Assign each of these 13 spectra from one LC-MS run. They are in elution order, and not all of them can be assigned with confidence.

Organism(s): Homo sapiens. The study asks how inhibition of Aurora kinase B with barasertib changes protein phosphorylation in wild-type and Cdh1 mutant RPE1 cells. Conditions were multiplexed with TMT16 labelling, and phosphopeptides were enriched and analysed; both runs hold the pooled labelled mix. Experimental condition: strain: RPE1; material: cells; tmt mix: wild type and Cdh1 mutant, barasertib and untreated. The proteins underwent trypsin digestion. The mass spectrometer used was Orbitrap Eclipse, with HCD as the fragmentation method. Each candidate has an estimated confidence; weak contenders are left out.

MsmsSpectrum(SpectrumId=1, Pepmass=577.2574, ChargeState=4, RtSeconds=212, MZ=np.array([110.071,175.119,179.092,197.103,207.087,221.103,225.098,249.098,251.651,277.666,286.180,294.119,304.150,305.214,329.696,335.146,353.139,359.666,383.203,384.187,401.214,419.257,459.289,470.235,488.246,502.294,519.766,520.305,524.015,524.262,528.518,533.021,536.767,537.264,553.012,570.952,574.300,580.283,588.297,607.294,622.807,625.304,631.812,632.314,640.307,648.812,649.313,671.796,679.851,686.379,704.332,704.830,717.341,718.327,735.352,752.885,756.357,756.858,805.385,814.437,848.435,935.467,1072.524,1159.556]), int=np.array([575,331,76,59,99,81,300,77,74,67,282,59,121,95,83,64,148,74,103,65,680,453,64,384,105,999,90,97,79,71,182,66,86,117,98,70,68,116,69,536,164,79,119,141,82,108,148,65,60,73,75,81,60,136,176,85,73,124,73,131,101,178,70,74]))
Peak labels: 175.12 y1; 401.21 y3; 353.14 y5++; 419.26 b1; 383.20 y3-H2O; 384.19 y3-NH3; 470.24 y4-H3PO4; 607.29 y5-H3PO4; 304.15 y5-H3PO4++; 735.35 y6-H3PO4; 848.44 y7-H3PO4; 935.47 y8-H3PO4; 1072.52 y9-H3PO4; 536.77 y9-H3PO4++; 1159.56 y10-H3PO4; 580.28 y10-H3PO4++; 648.81 y11-H3PO4++; 756.36 y13-H3PO4++; 502.29 b2-H3PO4; 686.38 b4-H3PO4; 814.44 b5-H3PO4; 519.77 b7-H3PO4++; 588.30 b8-H3PO4++; 631.81 b9-H3PO4++; 671.80 b9-H2O++; 197.10 int. HS-CO; 207.09 int. HS-H2O; 225.10 int. HS; 110.07 H immonium; 305.21 cleaved tag; 632.31 b9-H3PO4++ isotope; 649.31 y11-H3PO4++ isotope; 756.86 y13-H3PO4++ isotope
Peptide: (tmtpro)-NT(ph)PSQHSHSIQHS(ph)PER [0.80] or (tmtpro)-NTPS(ph)QHSHSIQHS(ph)PER [0.15]
Same sequence; the site is what is uncertain.
Source protein: Bcl-2-associated transcription factor 1 (BCLAF1, Q9NYF8)

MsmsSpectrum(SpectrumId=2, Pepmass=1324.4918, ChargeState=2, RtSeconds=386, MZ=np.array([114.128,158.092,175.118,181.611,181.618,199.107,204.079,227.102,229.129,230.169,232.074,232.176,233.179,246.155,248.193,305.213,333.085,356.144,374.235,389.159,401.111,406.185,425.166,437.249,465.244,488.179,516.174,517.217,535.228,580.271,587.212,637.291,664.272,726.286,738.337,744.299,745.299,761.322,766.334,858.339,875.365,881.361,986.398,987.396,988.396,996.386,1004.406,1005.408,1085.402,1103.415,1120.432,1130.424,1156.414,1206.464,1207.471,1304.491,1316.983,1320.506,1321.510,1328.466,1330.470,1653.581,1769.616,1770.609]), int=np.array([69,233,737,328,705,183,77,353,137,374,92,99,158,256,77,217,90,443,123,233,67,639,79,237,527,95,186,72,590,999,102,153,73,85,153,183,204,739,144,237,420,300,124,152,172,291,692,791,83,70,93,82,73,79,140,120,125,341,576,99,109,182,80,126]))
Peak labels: 175.12 y1; 246.16 y2; 406.19 y3; 535.23 y4; 664.27 y5; 761.32 y6; 875.37 y7; 1004.41 y8; 1206.46 y10; 1320.51 y11; 465.24 b1; 580.27 b2; 637.29 b3; 766.33 b4; 881.36 b5; 996.39 b6; 1156.41 b7; 1328.47 b9; 158.09 y1-NH3; 229.13 y2-NH3; 389.16 y3-NH3; 517.22 y4-H2O; 744.30 y6-NH3; 858.34 y7-NH3; 986.40 y8-H2O; 437.25 a1; 738.34 a4; 199.11 int. PE-CO; 204.08 int. C(cam)A-CO; 227.10 int. PE; 232.07 int. C(cam)A; 333.09 int. DC(cam)G; 356.14 int. PEE; 516.17 int. PEEC(cam); 587.21 int. PEEC(cam)A; 305.21 cleaved tag; 987.40 y8-H2O isotope; 988.40 y8-H2O 2nd isotope; 1005.41 y8 isotope
Peptide: (tmtpro)-C(cam)DGEDDC(cam)GDNSDENPEEC(cam)AR [0.99]
Explained intensity: 73%
Backbone bonds with an ion: 17 of 19
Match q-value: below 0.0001
Source protein: Prolow-density lipoprotein receptor-related protein 1 (LRP1, Q07954)

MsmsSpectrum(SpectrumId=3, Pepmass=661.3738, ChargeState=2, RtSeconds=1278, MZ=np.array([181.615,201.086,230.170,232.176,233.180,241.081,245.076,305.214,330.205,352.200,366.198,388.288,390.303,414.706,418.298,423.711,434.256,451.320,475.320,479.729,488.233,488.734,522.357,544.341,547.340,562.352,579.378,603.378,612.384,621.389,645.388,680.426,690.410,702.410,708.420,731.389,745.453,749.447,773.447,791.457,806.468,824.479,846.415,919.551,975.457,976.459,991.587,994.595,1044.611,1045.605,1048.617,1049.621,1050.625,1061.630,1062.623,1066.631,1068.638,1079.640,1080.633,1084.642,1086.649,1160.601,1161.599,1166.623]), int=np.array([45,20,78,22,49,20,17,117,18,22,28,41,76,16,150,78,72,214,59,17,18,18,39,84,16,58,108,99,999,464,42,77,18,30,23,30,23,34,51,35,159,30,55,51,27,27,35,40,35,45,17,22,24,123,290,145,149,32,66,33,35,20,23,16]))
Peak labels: 451.32 y1; 522.36 y2; 579.38 y3; 680.43 y4; 418.30 b1; 475.32 b2; 562.35 y3-NH3; 749.45 y5-H3PO4; 806.47 y6-H3PO4; 544.34 b3-H3PO4; 645.39 b4-H3PO4; 702.41 b5-H3PO4; 773.45 b6-H3PO4; 390.30 a1; 612.38 prec-H3PO4++; 305.21 cleaved tag
Peptide: (tmtpro)-LGS(ph)TGAK(tmtpro) [0.95]
Explained intensity: 47%
Backbone bonds with an ion: 6 of 6
Source protein: DNA-binding protein SATB1 (SATB1, Q01826)

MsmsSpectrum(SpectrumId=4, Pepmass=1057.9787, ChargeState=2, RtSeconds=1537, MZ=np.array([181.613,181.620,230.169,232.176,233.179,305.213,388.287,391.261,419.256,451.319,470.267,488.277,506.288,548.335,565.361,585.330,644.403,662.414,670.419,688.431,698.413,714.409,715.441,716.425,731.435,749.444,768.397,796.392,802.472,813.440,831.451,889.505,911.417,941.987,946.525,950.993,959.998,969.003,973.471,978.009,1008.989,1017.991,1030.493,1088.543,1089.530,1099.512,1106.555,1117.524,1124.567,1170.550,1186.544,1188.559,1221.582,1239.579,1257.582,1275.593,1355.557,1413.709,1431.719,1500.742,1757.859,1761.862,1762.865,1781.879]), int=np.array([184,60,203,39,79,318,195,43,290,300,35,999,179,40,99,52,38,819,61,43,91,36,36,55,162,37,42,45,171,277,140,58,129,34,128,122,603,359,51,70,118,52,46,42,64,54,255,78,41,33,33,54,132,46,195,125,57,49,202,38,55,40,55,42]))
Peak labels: 451.32 y1; 565.36 y2; 662.41 y3; 419.26 b1; 796.39 b4; 911.42 b5; 548.34 y2-NH3; 644.40 y3-H2O; 731.44 y4-H3PO4; 802.47 y5-H3PO4; 889.51 y6-H3PO4; 946.53 y7-H3PO4; 1106.56 y8-H3PO4; 1221.58 y9-H3PO4; 1431.72 y11-H3PO4; 488.28 b2-H3PO4; 585.33 b3-H3PO4; 698.41 b4-H3PO4; 813.44 b5-H3PO4; 973.47 b6-H3PO4; 1030.49 b7-H3PO4; 1117.52 b8-H3PO4; 1188.56 b9-H3PO4; 1355.56 b10-H3PO4; 391.26 a1; 768.40 a4; 1008.99 prec-H3PO4++; 305.21 cleaved tag
Peptide: (tmtpro)-NS(ph)PLDC(cam)GSAS(ph)PNK(tmtpro) [0.99]
Explained intensity: 59%
Backbone bonds with an ion: 6 of 12
Source protein: Ankyrin repeat domain-containing protein 17 (ANKRD17, O75179)

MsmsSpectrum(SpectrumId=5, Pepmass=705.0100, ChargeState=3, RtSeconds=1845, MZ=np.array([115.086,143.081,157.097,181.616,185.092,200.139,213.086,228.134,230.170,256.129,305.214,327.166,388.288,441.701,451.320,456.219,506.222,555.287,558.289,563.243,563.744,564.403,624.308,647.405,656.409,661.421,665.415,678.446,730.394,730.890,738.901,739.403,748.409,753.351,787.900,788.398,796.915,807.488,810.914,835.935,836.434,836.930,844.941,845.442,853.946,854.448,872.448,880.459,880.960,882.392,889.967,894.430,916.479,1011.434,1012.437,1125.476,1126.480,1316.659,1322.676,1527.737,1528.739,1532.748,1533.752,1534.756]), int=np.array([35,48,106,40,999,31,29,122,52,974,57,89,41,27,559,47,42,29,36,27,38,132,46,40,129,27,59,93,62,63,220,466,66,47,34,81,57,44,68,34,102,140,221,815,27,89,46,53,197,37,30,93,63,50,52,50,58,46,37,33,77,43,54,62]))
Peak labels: 451.32 y1; 564.40 y2; 678.45 y3; 807.49 y4; 185.09 b2; 256.13 b3; 327.17 b4; 661.42 y3-NH3; 738.90 y10-H3PO4++; 844.94 y12-H3PO4++; 880.46 y13-H3PO4++; 157.10 a2; 228.13 a3; 115.09 int. AA-CO; 143.08 int. AA; 213.09 int. PD; 456.22 int. PDSR; 555.29 int. PDSRV; 305.21 cleaved tag
Peptide: (ac)-AAAAPDSRVS(ph)EEENLK(tmtpro) [0.65] or (ac)-AAAAPDS(ph)RVSEEENLK(tmtpro) [0.30]
Same sequence; the site is what is uncertain.
Source protein: RRP15-like protein (RRP15, Q9Y3B9)

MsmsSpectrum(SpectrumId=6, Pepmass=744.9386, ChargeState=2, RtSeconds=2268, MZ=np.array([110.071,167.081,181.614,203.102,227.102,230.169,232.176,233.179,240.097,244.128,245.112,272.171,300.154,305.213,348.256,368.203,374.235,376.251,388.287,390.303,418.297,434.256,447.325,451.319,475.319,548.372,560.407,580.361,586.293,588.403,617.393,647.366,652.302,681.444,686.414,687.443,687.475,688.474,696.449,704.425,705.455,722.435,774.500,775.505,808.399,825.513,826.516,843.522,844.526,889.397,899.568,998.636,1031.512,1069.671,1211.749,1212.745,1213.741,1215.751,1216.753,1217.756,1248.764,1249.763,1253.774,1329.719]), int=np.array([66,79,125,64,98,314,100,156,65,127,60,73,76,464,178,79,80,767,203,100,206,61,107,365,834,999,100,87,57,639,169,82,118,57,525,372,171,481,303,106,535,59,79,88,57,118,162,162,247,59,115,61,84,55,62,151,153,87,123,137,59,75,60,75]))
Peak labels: 451.32 y1; 548.37 y2; 376.25 b1; 475.32 b2; 588.40 b3; 687.48 b4; 774.50 b5; 617.39 y3-H3PO4; 704.43 y4-H3PO4; 843.52 b6-H3PO4; 348.26 a1; 447.33 a2; 560.41 a3; 305.21 cleaved tag
Peptide: (tmtpro)-AVIVSS(ph)PK(tmtpro) [0.99]
Explained intensity: 43%
Backbone bonds with an ion: 7 of 7
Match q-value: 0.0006
Source protein: Zinc finger protein 638 (ZNF638, Q14966)

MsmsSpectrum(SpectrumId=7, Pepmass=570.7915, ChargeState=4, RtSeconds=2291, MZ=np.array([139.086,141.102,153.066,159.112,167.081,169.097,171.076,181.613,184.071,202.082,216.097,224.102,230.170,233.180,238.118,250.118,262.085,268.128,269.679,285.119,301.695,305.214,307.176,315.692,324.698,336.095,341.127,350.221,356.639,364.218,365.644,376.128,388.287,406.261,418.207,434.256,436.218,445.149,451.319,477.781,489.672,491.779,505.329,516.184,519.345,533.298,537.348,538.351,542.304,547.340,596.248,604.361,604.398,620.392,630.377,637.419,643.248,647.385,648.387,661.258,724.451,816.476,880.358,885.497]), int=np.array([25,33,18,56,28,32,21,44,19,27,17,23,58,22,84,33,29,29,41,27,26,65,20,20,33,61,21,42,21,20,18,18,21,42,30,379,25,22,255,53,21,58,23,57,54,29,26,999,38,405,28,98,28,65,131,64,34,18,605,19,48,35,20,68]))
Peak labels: 451.32 y1; 538.35 y2; 269.68 y2++; 637.42 y3; 724.45 y4; 434.26 b1; 547.34 b2; 648.39 b3; 816.48 b5; 630.38 b3-H2O; 885.50 b6-H3PO4; 406.26 a1; 519.35 a2; 620.39 a3; 141.10 int. PA-CO; 169.10 int. PA; 184.07 int. NS-H2O; 202.08 int. NS; 216.10 int. TN; 262.09 int. TC(cam); 336.10 int. PAS(ph); 376.13 int. C(cam)TN; 661.26 int. PTC(cam)TNS; 305.21 cleaved tag
Peptide: (tmtpro)-ELTPAS(ph)PTC(cam)TNSVSK(tmtpro) [0.95]
Explained intensity: 73%
Backbone bonds with an ion: 8 of 14
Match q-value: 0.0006
Source protein: DNA excision repair protein ERCC-5 (ERCC5, P28715)

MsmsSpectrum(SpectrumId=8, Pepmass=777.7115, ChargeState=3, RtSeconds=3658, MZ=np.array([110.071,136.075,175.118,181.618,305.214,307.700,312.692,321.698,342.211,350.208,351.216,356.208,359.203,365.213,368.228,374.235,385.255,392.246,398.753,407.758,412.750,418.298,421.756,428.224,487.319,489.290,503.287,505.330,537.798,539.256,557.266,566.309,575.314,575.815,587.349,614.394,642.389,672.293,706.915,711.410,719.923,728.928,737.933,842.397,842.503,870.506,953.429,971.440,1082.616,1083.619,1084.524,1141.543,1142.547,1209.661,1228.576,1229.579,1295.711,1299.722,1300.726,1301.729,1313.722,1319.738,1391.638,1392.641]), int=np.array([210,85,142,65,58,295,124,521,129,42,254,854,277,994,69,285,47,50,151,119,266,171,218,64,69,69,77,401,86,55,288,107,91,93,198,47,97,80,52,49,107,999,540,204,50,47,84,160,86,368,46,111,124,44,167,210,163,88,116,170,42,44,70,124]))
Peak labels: 175.12 y1; 359.20 y3; 418.30 b1; 505.33 b2; 642.39 b3; 321.70 b3++; 365.21 b4++; 842.50 b5; 421.76 b5++; 503.29 b6++; 575.31 b8++; 428.22 y4-H3PO4; 557.27 y5-H3PO4; 672.29 y6-H3PO4; 842.40 y8-H3PO4; 971.44 y9-H3PO4; 1084.52 y10-H3PO4; 1141.54 y11-H3PO4; 1228.58 y12-H3PO4; 1391.64 y13-H3PO4; 487.32 b2-H2O; 312.69 b3-H2O++; 711.41 b4-H2O; 356.21 b4-H2O++; 412.75 b5-H2O++; 537.80 b7-H2O++; 566.31 b8-H2O++; 614.39 a3; 110.07 H immonium; 136.08 Y immonium; 305.21 cleaved tag; 575.82 b8++ isotope; 1142.55 y11-H3PO4 isotope; 1229.58 y12-H3PO4 isotope
Peptide: (tmtpro)-ISHSLYSGIEGLDES(ph)PSR [0.98]
Explained intensity: 57%
Backbone bonds with an ion: 9 of 17
Source protein: Partitioning defective 3 homolog (PARD3, Q8TEW0)

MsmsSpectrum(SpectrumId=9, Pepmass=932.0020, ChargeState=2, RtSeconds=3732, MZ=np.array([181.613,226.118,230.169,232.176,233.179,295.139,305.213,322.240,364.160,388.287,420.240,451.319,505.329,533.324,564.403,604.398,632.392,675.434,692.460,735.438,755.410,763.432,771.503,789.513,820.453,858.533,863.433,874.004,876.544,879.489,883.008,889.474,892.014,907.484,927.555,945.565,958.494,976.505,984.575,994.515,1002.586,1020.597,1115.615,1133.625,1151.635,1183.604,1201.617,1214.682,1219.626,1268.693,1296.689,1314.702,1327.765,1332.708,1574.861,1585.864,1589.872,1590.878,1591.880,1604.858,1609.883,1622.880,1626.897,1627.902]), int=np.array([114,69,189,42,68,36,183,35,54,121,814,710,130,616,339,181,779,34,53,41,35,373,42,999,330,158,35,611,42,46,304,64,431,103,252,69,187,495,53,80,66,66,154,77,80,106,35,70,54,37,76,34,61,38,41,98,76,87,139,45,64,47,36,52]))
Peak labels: 451.32 y1; 564.40 y2; 692.46 y3; 789.51 y4; 420.24 b1; 533.32 b2; 632.39 b3; 763.43 b4; 820.45 b5; 907.48 b6; 675.43 y3-NH3; 771.50 y4-H2O; 858.53 y5-H3PO4; 945.57 y6-H3PO4; 1002.59 y7-H3PO4; 1133.63 y8-H3PO4; 889.47 b6-H2O; 976.51 b7-H3PO4; 1201.62 b9-H3PO4; 1314.70 b10-H3PO4; 505.33 a2; 604.40 a3; 735.44 a4; 879.49 a6; 883.01 prec-H3PO4++; 226.12 int. PQ; 305.21 cleaved tag
Peptide: (tmtpro)-DLVMGSS(ph)PQLK(tmtpro) [0.90] or (tmtpro)-DLVMGS(ph)SPQLK(tmtpro) [0.05]
Same sequence; the site is what is uncertain.
Explained intensity: 65%
Backbone bonds with an ion: 10 of 10
Source protein: Ankyrin repeat domain-containing protein SOWAHC (SOWAHC, Q53LP3)

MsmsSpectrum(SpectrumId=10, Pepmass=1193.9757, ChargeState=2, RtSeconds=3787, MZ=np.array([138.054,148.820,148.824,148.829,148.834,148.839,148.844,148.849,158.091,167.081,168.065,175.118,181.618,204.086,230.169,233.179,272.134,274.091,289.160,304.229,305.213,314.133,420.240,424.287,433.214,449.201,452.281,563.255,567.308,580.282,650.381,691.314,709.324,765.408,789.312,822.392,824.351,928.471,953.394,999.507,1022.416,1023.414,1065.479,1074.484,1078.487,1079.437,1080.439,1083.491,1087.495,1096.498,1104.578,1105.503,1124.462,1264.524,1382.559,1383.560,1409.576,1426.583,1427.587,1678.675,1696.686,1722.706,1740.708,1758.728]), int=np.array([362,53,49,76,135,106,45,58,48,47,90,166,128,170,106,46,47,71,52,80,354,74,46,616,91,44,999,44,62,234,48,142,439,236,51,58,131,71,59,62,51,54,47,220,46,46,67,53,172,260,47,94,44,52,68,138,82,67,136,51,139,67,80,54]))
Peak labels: 175.12 y1; 289.16 y2; 433.21 y4; 580.28 y5; 709.32 y6; 824.35 y7; 953.39 y8; 452.28 b1; 650.38 b3; 765.41 b4; 928.47 b5; 999.51 b6; 158.09 y1-NH3; 272.13 y2-NH3; 563.26 y5-NH3; 691.31 y6-H2O; 1022.42 y9-H3PO4; 424.29 a1; 314.13 int. PTD; 305.21 cleaved tag; 1023.41 y9-H3PO4 isotope
Peptide: (tmtpro)-FPTDYAS(ph)TS(ph)EDEFGSNR [0.50] or (tmtpro)-FPTDYAST(ph)S(ph)EDEFGSNR [0.40]
Same sequence; the site is what is uncertain.
Source protein: Centrosomal protein of 170 kDa (CEP170, Q5SW79)

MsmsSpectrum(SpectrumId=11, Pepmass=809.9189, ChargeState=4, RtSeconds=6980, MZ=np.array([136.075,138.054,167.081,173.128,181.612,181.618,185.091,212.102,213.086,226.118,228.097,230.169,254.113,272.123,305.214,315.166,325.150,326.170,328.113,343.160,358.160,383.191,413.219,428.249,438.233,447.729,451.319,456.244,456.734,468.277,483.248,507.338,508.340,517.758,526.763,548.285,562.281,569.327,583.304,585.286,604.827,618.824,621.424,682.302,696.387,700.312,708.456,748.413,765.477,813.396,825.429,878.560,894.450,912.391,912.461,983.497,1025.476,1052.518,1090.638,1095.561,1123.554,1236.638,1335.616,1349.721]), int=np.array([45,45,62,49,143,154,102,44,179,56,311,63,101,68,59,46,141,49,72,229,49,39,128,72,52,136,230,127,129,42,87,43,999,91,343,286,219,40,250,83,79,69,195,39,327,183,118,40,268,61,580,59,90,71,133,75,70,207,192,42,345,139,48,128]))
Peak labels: 451.32 y1; 508.34 y2; 621.42 y3; 708.46 y4; 765.48 y5; 878.56 y6; 1090.64 y8; 468.28 b1; 583.30 b2; 696.39 b3; 825.43 b4; 912.46 b5; 983.50 b6; 894.45 b5-H2O; 1052.52 b7-H3PO4; 1123.55 b8-H3PO4; 1236.64 b9-H3PO4; 1349.72 b10-H3PO4; 167.08 int. PS-H2O; 185.09 int. PS; 213.09 int. DP; 254.11 int. PSS-H2O; 272.12 int. PSS; 315.17 int. GSLG; 326.17 int. PDL; 328.11 int. DPD; 343.16 int. PSSA; 358.16 int. DLE; 383.19 int. PDLG; 456.24 int. PSSAI; 585.29 int. PSSAIE; 136.08 Y immonium; 305.21 cleaved tag
Peptide: (tmtpro)-YDLESAS(ph)AILPSSAIEDPDLGSLGK(tmtpro) [0.98]
Explained intensity: 63%
Backbone bonds with an ion: 13 of 24
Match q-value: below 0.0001
Source protein: Rab11 family-interacting protein 5 (RAB11FIP5, Q9BXF6)

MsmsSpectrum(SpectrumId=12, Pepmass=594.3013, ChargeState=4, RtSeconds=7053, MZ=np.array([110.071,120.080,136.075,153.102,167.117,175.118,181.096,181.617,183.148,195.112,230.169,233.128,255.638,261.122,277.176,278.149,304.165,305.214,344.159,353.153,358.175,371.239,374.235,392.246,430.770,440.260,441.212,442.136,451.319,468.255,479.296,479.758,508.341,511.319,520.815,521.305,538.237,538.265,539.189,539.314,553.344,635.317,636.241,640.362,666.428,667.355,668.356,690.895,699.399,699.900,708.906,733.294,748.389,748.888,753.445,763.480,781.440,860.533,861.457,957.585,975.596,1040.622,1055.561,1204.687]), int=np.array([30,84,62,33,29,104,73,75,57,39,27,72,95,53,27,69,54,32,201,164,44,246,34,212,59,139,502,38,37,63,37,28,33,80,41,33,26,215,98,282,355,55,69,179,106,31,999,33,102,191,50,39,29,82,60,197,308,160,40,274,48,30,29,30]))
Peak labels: 175.12 y1; 371.24 y3; 538.24 y4; 861.46 y7; 479.76 y8++; 1055.56 y9; 392.25 b1; 539.31 b2; 668.36 b3; 781.44 b4; 440.26 y4-H3PO4; 553.34 y5-H3PO4; 277.18 y5-H3PO4++; 666.43 y6-H3PO4; 763.48 y7-H3PO4; 860.53 y8-H3PO4; 430.77 y8-H3PO4++; 957.59 y9-H3PO4; 479.30 y9-H3PO4++; 748.39 y13-H3PO4++; 521.31 b2-H2O; 511.32 a2; 640.36 a3; 753.45 a4; 167.12 int. PP-CO; 195.11 int. PP; 233.13 int. PY-CO; 261.12 int. PY; 358.18 int. PPY; 442.14 int. PYT(ph); 539.19 int. PPYT(ph); 636.24 int. PPYT(ph)P; 733.29 int. PPYT(ph)PP; 120.08 F immonium; 136.08 Y immonium; 305.21 cleaved tag
Peptide: (tmtpro)-SFELPPYT(ph)PPPILS(ph)PVR [0.80] or (tmtpro)-SFELPPY(ph)TPPPILS(ph)PVR [0.20]
Same sequence; the site is what is uncertain.
Source protein: Mitotic deacetylase-associated SANT domain protein (MIDEAS, Q6PJG2)

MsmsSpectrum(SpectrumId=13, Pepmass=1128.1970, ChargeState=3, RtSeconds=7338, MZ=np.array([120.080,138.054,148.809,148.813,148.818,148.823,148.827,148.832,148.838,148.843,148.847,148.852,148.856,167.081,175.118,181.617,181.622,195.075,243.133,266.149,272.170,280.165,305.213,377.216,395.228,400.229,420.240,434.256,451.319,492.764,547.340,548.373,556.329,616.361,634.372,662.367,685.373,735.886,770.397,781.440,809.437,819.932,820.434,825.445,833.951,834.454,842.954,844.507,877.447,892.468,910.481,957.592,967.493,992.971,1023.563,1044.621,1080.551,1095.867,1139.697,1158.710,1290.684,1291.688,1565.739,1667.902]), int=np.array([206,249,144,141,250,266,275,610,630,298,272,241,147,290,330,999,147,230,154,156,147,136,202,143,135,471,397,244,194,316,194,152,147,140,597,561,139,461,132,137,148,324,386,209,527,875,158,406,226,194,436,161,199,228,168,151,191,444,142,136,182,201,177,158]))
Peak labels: 175.12 y1; 400.23 y3; 556.33 y4; 685.37 y5; 492.76 y8++; 735.89 y12++; 420.24 b1; 662.37 b3; 809.44 b4; 910.48 b5; 1023.56 b6; 967.49 y8-NH3; 770.40 y13-H3PO4++; 819.93 y14-H3PO4++; 877.45 y15-H3PO4++; 892.47 b5-H2O; 634.37 a3; 781.44 a4; 120.08 F immonium; 305.21 cleaved tag; 820.43 y14-H3PO4++ isotope
Peptide: (tmtpro)-DLEFTIYDDDDVS(ph)PFLEGLEERPQR [0.99]
Explained intensity: 35%
Backbone bonds with an ion: 11 of 24
Source protein: Proteasome subunit alpha type-1 (PSMA1, P25786)